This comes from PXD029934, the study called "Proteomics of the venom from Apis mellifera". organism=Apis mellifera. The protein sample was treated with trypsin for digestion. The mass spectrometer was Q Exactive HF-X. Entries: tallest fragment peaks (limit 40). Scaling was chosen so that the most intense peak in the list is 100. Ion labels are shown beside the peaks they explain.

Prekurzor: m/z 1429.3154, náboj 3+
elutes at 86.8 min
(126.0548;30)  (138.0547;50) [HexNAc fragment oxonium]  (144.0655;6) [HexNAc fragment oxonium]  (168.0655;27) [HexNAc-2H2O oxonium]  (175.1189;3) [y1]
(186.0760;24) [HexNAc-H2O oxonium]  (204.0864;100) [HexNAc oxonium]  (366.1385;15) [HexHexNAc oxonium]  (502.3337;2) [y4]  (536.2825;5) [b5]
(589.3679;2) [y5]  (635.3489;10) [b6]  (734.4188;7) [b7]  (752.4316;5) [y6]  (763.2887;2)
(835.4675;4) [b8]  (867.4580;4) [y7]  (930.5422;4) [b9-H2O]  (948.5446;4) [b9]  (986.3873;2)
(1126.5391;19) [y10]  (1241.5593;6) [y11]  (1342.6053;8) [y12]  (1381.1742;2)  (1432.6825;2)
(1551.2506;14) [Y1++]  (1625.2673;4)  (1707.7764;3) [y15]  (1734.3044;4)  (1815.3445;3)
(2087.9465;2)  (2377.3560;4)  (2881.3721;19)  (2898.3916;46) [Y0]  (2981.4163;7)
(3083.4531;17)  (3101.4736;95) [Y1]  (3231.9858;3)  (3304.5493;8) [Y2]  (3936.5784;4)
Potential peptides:
* IIDGHVVTINETTYTDGSDDYSTLIR carrying about 1388 Da of N-glycan of unsettled composition, strong